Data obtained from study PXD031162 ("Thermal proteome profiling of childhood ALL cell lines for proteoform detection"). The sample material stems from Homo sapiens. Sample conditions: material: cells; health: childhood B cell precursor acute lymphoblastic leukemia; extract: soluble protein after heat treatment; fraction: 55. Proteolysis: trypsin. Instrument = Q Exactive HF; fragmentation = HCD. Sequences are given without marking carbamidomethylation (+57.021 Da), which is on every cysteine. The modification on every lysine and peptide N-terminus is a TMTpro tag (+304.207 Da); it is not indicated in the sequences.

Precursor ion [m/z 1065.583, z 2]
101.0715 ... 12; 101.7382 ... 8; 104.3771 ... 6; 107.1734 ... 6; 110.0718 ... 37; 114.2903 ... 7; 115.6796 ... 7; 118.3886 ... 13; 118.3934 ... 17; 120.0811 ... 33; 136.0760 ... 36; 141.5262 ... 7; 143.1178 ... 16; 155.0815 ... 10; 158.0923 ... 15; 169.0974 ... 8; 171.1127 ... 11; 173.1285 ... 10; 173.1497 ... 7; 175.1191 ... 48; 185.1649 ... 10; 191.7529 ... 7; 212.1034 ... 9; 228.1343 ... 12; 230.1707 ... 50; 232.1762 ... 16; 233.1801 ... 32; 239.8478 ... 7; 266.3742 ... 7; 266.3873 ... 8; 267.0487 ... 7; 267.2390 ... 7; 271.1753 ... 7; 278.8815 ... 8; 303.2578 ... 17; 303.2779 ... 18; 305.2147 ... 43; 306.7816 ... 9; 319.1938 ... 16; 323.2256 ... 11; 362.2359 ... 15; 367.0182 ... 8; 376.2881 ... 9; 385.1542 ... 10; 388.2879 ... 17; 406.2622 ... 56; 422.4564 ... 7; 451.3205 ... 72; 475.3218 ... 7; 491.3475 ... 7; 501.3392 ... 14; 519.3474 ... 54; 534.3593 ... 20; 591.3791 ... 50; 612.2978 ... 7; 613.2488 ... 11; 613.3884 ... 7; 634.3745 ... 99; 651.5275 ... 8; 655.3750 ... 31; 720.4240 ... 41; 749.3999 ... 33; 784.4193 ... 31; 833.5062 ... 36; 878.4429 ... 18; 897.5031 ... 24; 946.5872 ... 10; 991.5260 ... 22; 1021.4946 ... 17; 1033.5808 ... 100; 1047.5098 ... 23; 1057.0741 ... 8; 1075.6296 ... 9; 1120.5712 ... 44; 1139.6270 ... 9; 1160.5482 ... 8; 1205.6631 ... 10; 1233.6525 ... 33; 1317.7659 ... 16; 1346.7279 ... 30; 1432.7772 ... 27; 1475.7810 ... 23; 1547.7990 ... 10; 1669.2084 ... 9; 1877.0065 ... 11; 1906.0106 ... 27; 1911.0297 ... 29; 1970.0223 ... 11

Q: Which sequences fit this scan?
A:
- TLN(+0.98)DELEIIEGM(+15.99)K (0.99)

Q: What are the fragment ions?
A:
  305.2147 whole tag
  406.2622 b1
  451.3205 y1
  491.3475 a2
  501.3392 b2-18
  519.3474 b2
  534.3593 y2-64
  591.3791 y3-64
  634.3745 b3
  655.3750 y3
  720.4240 y4-64
  749.3999 b4
  784.4193 y4
  833.5062 y5-64
  878.4429 b5
  897.5031 y5
  946.5872 y6-64
  991.5260 b6
  1033.5808 prec-64(2+)
  1057.0741 prec-17(2+)
  1075.6296 y7-64
  1120.5712 b7
  1139.6270 y7
  1205.6631 a8
  1233.6525 b8
  1317.7659 y9-64
  1346.7279 b9
  1432.7772 y10-64
  1475.7810 b10

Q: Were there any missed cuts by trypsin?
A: None were missed.

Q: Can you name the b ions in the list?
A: b1, b2, b3, b4, b5, b6, b7, b8, b9 and b10.

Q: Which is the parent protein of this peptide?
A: 60 kDa heat shock protein, mitochondrial (HSPD1, P10809), residues 206 to 218.

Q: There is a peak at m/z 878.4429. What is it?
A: What appears at m/z 878.4429 is b5, namely the first 5 residues (TLNDE), charge 1+.